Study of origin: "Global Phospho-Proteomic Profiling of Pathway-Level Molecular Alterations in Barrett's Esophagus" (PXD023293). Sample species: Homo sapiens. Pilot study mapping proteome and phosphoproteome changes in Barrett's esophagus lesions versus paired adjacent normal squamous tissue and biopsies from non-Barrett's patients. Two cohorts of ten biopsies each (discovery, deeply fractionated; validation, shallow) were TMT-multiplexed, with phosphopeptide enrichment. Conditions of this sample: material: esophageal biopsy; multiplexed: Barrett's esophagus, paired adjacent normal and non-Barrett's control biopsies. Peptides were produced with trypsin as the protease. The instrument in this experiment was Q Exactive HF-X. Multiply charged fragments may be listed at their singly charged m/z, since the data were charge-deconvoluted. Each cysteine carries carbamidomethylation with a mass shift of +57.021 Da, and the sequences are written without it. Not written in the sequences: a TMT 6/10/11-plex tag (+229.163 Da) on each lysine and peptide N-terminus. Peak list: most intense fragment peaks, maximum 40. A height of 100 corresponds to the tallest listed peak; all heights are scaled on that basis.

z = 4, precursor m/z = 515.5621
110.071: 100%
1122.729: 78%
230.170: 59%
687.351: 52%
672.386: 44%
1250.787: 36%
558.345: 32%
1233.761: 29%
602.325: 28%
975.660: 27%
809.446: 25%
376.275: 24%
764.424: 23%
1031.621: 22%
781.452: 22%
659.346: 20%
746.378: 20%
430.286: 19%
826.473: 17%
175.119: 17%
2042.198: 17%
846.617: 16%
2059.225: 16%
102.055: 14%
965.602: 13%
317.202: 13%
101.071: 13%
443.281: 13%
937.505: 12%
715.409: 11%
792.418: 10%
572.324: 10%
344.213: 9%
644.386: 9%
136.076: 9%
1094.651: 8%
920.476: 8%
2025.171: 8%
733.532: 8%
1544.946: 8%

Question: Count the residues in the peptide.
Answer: The peptide has 11 residues.

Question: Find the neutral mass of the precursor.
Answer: First m/z − 1.00728, then × 4: 2058.219 Da.

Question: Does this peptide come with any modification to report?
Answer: None to report.

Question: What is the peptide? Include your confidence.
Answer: SLQNHQFELKK
Confidence: 0.99

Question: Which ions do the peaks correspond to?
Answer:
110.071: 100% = imm(H)
1122.729: 78% = y5
230.170: 59% = intact tag
687.351: 52% = ?
672.386: 44% = b4
1250.787: 36% = y6
558.345: 32% = b3
1233.761: 29% = y6-NH3
602.325: 28% = ?
975.660: 27% = y4
809.446: 25% = b5
376.275: 24% = y1
764.424: 23% = ?
1031.621: 22% = ?
781.452: 22% = a5
659.346: 20% = ?
746.378: 20% = ?
430.286: 19% = b2
826.473: 17% = ?
175.119: 17% = ?
2042.198: 17% = ?
846.617: 16% = y3
2059.225: 16% = p
102.055: 14% = imm(E)
965.602: 13% = ?
317.202: 13% = b1
101.071: 13% = imm(Q)
443.281: 13% = ?
937.505: 12% = b6
715.409: 11% = ?
792.418: 10% = b5-NH3
572.324: 10% = ?
344.213: 9% = ?
644.386: 9% = ?
136.076: 9% = ?
1094.651: 8% = ?
920.476: 8% = b6-NH3
2025.171: 8% = ?
733.532: 8% = y2
1544.946: 8% = ?